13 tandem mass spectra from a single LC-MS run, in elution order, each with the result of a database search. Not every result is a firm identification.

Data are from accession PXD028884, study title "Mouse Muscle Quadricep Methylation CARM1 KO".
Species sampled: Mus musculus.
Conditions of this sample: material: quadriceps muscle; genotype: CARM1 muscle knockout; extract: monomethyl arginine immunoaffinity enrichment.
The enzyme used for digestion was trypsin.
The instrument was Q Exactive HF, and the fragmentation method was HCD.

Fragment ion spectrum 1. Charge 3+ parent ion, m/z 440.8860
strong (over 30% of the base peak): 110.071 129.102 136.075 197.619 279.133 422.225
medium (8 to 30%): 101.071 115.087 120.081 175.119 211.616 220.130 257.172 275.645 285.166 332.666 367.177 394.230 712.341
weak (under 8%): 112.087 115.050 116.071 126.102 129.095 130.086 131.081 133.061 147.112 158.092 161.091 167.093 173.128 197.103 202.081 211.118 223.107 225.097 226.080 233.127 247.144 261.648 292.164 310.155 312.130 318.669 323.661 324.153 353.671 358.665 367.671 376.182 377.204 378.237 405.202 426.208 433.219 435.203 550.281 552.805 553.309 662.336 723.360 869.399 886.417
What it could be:
#1 R(+14.02)GGHQNSYKPY	85%
Annotated peaks: imm H (110.07); imm Y (136.08); b4 (422.23); y2 (279.13); a4 (394.23); imm Q (101.07); b3 (285.17); b5^2 (275.65); b6^2 (332.67); a3 (257.17); b7-H2O^2 (367.18); b4^2 (211.62); b7-NH3^2 (367.67); b7^2 (376.18); b6-NH3^2 (324.15); int(NS) (202.08); int(GG) (115.05); int(YK) (292.16); b4-NH3 (405.20); b5 (550.28); b2-NH3 (211.12); b6-H2O^2 (323.66)

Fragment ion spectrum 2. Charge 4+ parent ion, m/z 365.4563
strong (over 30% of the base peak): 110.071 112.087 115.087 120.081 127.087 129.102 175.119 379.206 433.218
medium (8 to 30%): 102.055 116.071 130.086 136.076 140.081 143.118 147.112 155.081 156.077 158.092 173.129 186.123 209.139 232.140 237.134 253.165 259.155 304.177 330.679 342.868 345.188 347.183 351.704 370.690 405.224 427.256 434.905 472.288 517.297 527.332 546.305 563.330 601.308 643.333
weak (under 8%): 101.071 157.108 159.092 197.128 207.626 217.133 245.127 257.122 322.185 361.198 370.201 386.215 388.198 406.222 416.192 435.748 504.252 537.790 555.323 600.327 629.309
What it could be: no confident match

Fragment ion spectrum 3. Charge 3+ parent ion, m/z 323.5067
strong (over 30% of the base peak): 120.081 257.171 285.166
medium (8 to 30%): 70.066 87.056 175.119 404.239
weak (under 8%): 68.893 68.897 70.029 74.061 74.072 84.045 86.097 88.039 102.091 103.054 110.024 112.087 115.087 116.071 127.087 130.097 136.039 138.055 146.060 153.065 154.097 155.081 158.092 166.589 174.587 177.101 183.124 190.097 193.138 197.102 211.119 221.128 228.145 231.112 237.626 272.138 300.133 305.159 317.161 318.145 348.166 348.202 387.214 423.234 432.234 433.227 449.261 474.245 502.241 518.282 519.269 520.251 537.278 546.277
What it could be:
#1 R(+14.02)GGFNTFR	90%
Annotated peaks: imm F (120.08); b3 (285.17); a3 (257.17); y1 (175.12); a4 (404.24); imm N (87.06); imm T (74.06); y4-NH3 (520.25); y1-NH3 (158.09); b4 (432.23); y3 (423.23); imm R-NH3 (112.09); b2 (228.15); y2-NH3 (305.16); b5 (546.28); y4 (537.28); b2-NH3 (211.12); a5 (518.28); y4-H2O (519.27)

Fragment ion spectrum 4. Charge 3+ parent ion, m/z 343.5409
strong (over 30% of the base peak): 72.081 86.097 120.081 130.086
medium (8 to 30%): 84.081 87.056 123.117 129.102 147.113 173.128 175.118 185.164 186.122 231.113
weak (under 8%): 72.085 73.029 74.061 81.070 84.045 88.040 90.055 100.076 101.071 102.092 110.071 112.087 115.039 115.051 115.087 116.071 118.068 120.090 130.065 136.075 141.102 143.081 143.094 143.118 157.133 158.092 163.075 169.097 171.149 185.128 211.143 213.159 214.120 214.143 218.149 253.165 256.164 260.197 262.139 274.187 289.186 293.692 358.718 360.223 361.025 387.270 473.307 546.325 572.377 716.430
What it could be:
#1 GGVVGIK(+57.02)VDK	50%
Annotated peaks: y1-NH3 (130.09); imm L/I (86.10); imm V (72.08); y1-H2O (129.10); imm K-NH3 (84.08); y1 (147.11); a3 (186.12); a2 (87.06); y1^2 (74.06); int(GVV) (256.16); b2 (115.05); y6^2 (358.72); y4 (546.33); y2 (262.14); y6 (716.43); imm D (88.04); b3 (214.12)

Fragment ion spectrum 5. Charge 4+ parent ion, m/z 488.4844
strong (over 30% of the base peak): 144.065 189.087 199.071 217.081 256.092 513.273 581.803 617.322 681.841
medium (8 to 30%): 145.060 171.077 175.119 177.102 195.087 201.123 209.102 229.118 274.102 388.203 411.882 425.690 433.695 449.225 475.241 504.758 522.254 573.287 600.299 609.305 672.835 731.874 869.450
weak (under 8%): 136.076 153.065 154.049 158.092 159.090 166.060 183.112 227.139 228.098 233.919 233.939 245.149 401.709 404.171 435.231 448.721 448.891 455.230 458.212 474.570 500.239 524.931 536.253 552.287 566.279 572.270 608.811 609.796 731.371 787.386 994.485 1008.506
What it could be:
#1 DTGSEVEAHGVSHR(+14.02)GGWR	85%
Annotated peaks: a2 (189.09); y9^2 (513.27); y10^2 (581.80); y11^2 (617.32); b3-H2O (256.09); y12^2 (681.84); b2-H2O (199.07); b2 (217.08); int(EV-CO) (201.12); y1 (175.12); int(AH) (209.10); y10^3 (388.20); y4 (475.24); b3 (274.10); y9-NH3^2 (504.76); y12-H2O^2 (672.84); int(EV) (229.12); y10-NH3^2 (573.29); int(HG) (195.09); y11^3 (411.88); int(GS) (145.06); y13^2 isotope (731.87); y7 (869.45); y7^2 (435.23); y9-NH3 (1008.51); y13^2 (731.37); y1-NH3 (158.09); y14-NH3^2 (787.39); y11-NH3^2 (608.81); y4-NH3 (458.21); imm W (159.09)

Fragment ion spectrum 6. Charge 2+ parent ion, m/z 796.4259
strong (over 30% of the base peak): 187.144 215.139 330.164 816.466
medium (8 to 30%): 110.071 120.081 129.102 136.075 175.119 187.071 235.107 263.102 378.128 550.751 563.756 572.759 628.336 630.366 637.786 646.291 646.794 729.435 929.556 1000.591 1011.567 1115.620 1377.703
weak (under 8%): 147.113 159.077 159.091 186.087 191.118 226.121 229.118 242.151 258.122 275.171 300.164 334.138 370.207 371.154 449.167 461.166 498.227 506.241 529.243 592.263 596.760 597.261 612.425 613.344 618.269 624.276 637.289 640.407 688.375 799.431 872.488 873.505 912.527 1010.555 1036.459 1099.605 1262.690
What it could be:
#1 TLDFDALSVGQR(+14.02)GAK	85%
Annotated peaks: a2 (187.14); y8 (816.47); b3 (330.16); b2 (215.14); imm F (120.08); y9 (929.56); y10 (1000.59); int(DF) (263.10); int(DF-CO) (235.11); int(DFD) (378.13); y6 (630.37); y11 (1115.62); y7 (729.44); y13 (1377.70); y1-H2O (129.10); int(DA) (187.07); y6-NH3 (613.34); y12 (1262.69); int(DFDA) (449.17); y1 (147.11); y3 (275.17); int(LD) (229.12); y8-NH3 (799.43); int(FDA) (334.14); b5 (592.26); int(GQ) (186.09); int(DA-CO) (159.08); y9-NH3 (912.53)

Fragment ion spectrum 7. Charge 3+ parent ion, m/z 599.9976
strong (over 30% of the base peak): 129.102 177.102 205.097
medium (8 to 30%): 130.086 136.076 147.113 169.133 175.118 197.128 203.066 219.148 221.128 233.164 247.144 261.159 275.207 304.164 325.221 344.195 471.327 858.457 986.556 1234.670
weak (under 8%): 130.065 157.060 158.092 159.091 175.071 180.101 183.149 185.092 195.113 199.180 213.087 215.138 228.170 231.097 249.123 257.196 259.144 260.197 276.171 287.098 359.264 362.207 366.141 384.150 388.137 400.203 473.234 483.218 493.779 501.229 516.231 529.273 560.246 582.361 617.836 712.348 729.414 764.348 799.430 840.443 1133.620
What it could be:
#1 GFVFITFKEED(+14.02)PVKK	75%
#2 GFVFITFKEE(+14.02)DPVKK	10%
The doubt is over which residue is modified.
Annotated peaks for the leading candidate: a2 (177.10); y1-H2O (129.10); b2 (205.10); int(FI-CO) (233.16); int(FV-CO) (219.15); y1 (147.11); y4 (471.33); y2 (275.21); int(FV) (247.14); y7 (858.46); int(TF-CO) (221.13); y1-NH3 (130.09); y8 (986.56); int(FI) (261.16); int(PV-CO) (169.13); int(PV) (197.13); int(PVK) (325.22); b3 (304.16); y10 (1234.67); int(FIT-H2O) (344.20); y7-H2O (840.44); y9 (1133.62); int(FIT) (362.21); a3 (276.17); int(IT) (215.14); y2-H2O (257.20); y6 (729.41); int(KEED(+14.02)) (516.23); int(TF) (249.12); y5-H2O (582.36); y10^2 (617.84); int(VK) (228.17); int(EED(+14.02)) (388.14); y8^2 (493.78)

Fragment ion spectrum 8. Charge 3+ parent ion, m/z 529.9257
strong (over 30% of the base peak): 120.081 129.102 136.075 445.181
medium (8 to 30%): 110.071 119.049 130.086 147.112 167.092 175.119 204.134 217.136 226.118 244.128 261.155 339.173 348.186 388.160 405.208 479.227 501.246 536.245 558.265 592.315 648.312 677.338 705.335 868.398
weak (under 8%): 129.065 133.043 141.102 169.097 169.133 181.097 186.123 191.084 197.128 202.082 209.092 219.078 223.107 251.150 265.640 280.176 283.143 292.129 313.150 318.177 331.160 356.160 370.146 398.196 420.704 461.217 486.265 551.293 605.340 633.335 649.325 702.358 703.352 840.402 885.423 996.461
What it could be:
#1 (+57.02)-SYHIFYQIMSNK	60%
#2 SYH(+57.02)IFYQIMSNK	10%
The doubt is over which residue is modified.
Annotated peaks for the leading candidate: imm Y (136.08); b3 (445.18); imm F (120.08); y1-H2O (129.10); b5 (705.34); y3 (348.19); b4 (558.27); y4 (479.23); imm H (110.07); y2 (261.16); a5 (677.34); y1 (147.11); y2-NH3 (244.13); y5 (592.32); y1-NH3 (130.09); b6 (868.40); a6 (840.40); int(YQ) (292.13); int(SN) (202.08); b7 (996.46); y4-H2O (461.22); y3-NH3 (331.16); int(MS-CO) (191.08); y6-H2O (702.36); int(HI) (251.15); int(MS) (219.08)

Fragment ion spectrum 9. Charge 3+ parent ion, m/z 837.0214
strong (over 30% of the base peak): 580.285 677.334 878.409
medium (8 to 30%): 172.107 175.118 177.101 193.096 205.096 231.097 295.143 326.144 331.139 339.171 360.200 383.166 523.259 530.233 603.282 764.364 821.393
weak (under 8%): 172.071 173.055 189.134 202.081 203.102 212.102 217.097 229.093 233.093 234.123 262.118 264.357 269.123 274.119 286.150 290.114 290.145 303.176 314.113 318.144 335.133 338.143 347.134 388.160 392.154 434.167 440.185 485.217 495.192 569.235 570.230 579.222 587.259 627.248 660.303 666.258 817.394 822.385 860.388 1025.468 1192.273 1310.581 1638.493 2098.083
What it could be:
#1 GFGDGYNGYGGGPGGGNFGGSPGYGGGR(+14.02)	85%
Annotated peaks: y7 (677.33); y10 (878.41); y6 (580.29); y9 (821.39); y4 (360.20); a2 (177.10); y7^2 (339.17); y1-NH3 (172.11); y8 (764.36); int(PGGGN) (383.17); y5 (523.26); b2 (205.10); int(PGGGNF) (530.23); y11 (1025.47); y1 (189.13); b3 (262.12); int(NG) (172.07); y3-NH3 (286.15); int(GYN) (335.13); int(GGN) (229.09); int(GGGP) (269.12); int(GGP) (212.10); int(GYNG) (392.15); y15 (1310.58); y7-NH3 (660.30); a3 (234.12); y3 (303.18); int(PGY) (318.14); int(GGS) (202.08); int(GD) (173.06); b6-H2O (579.22); b5 (434.17)

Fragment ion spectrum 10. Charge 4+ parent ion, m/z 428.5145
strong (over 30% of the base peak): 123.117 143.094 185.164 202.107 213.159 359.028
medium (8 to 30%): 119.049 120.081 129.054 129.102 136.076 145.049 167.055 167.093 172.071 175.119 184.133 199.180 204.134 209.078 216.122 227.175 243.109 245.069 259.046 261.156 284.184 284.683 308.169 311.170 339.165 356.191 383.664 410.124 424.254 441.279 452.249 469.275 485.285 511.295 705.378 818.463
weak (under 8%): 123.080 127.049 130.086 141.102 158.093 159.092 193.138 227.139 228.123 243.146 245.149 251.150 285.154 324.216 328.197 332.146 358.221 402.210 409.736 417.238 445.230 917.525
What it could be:
#1 LLGNAIVIVLGHH(+57.02)LGK	30%
Annotated peaks: a2 (199.18); p-NH3^4 (424.25); y4 (511.30); y6 (705.38); y7 (818.46); b5 (469.28); y1-H2O (129.10); b2 (227.18); y2 (204.13); a5 (441.28); b5-NH3 (452.25); y7^2 (409.74); y1-NH3 (130.09); y8 (917.53)

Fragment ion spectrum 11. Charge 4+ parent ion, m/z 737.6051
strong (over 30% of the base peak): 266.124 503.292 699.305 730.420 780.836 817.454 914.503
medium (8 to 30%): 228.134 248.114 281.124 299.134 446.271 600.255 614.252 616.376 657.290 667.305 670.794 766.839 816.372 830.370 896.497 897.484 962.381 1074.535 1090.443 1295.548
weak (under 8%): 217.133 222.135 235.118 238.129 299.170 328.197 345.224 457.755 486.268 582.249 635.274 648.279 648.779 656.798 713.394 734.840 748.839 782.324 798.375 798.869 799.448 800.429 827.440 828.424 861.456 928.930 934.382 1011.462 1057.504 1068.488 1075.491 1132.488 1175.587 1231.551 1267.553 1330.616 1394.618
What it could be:
#1 AGHPFM(+15.99)W(+3.99)NEHLGYVLTC(+57.02)PSNLGTGLR	80%
#2 AGHP(+15.99)FMW(+3.99)NEHLGYVLTC(+57.02)PSNLGTGLR	5%
The doubt is over which residue is modified.
Annotated peaks for the leading candidate: y9 (914.50); b3 (266.12); y5 (503.29); b13^2 (780.84); b12^2 (699.31); y7 (730.42); y8 (817.45); y6 (616.38); y9-NH3 (897.48); b3-H2O (248.11); b10^2 (614.25); b14^2 (830.37); b11^2 (670.79); int(PSN) (299.13); y9-H2O (896.50); int(NL) (228.13); b9 (1090.44); y10 (1074.54); int(PSN-H2O) (281.12); y4 (446.27); y9^2 (457.76); y11 (1175.59); y8-NH3 (800.43); y3 (345.22); y7-NH3 (713.39); y5-NH3 (486.27); int(HP) (235.12); a3 (238.13); y3-NH3 (328.20); b16-NH3^2 (928.93); y8-H2O (799.45); y10-NH3 (1057.50)

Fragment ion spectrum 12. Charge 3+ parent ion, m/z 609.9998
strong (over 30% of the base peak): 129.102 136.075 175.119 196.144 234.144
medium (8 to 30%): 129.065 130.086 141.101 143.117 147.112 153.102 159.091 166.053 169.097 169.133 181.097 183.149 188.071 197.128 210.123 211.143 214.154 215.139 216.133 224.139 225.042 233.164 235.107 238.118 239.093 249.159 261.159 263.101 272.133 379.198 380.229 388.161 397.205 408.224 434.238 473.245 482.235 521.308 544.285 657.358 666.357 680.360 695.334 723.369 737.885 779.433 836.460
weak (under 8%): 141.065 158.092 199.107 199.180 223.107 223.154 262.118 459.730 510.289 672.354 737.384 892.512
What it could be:
#1 QLLNC(+57.02)LH(+57.02)IITLYNR	40%
Annotated peaks: imm Y (136.08); y1 (175.12); int(LNC(+57.02)) (388.16); a2 (214.15); y5 (666.36); b2-H2O (224.14); y6 (779.43); y11^2 isotope (737.89); y10^2 (680.36); y2-NH3 (272.13); y1-NH3 (158.09); y11^2 (737.38); y7 (892.51); b7-H2O^2 (459.73)

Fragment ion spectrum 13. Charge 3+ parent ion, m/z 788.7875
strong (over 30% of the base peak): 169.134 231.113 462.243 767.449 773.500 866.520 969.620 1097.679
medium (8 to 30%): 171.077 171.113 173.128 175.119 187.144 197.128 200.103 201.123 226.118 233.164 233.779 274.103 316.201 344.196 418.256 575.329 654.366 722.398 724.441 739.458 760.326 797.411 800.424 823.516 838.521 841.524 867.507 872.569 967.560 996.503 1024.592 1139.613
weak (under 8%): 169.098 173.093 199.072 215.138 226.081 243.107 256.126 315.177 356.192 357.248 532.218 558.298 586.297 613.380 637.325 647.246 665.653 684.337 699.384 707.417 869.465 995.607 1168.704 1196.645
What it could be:
#1 (+57.02)-VGAGRGVLVTGDGAGAPVFLRPLK	60%
Annotated peaks: y8 (969.62); b9 (866.52); y6 (773.50); b8 (767.45); y10 (1097.68); b7 (654.37); int(PVF) (344.20); y7 (872.57); b12 (1139.61); a9 (838.52); int(GAP) (226.12); b11 (1024.59); int(TGD) (274.10); b10 (967.56); int(AGA) (200.10); a8 (739.46); int(PVFLR) (613.38); b13 (1196.65); y3 (357.25)